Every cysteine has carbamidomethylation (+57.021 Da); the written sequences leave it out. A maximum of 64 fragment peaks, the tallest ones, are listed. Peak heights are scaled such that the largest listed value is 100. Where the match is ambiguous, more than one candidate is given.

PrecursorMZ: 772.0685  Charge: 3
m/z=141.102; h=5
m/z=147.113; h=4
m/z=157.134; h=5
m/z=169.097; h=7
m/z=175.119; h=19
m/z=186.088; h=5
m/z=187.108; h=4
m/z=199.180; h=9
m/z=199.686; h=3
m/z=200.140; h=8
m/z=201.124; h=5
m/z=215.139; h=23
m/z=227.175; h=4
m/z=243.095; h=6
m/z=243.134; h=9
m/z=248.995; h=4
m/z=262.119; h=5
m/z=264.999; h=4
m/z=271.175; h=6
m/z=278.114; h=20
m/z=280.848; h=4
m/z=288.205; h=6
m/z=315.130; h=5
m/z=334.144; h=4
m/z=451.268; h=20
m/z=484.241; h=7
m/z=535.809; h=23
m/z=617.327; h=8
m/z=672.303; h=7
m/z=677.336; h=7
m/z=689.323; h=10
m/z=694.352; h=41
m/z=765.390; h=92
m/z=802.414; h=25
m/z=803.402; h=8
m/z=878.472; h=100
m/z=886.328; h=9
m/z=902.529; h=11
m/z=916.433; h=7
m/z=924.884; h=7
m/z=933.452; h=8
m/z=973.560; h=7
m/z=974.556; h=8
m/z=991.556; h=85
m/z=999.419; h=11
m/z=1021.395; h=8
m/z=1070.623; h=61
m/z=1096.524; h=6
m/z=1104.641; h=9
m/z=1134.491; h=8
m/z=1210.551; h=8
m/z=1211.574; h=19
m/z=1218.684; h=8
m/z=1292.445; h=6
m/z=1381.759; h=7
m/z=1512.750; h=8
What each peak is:
175.119	y1+
186.088	internal AN
199.180	internal IL-CO
215.139	a2+
227.175	internal IL
243.134	b2+
262.119	internal FN
271.175	y2-NH3+
278.114	internal YN
288.205	y2+
315.130	internal ANE
451.268	y3+
672.303	b7-NH3+
689.323	b7+
694.352	y5+
765.390	y6+
802.414	b8+
878.472	y7+
916.433	b9-NH3+
933.452	b9+
991.556	y8+
1096.524	b10+
1104.641	y9+
1210.551	b11+
1218.684	y10+
1381.759	y11+
Candidate: IEGGAFNIMYNILLANEYIR
P(correct): 99%
Other possibilities: nothing close
Modifications: none; Precursor error: +0.4 ppm; Intensity explained: 66%; Protein: Lipoprotein (Bd0193, Q6MR99); Location: 193-212; Measured neutral mass: 2313.184 Da; Order taken from the database: I1-E2, G3-N7, N16-E17

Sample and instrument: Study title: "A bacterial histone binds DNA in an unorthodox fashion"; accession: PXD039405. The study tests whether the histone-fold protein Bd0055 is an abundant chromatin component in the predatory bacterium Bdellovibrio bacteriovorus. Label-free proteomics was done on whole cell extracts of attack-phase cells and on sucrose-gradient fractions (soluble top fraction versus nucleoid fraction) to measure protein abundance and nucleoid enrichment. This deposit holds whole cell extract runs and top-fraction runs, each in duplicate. Sample details: organism: Bdellovibrio bacteriovorus; material: cells; extract: whole cell extract; method: Q Exactive, HCD, 120 min gradient. Proteins were proteolysed with trypsin. Tandem mass spectra were obtained by HCD.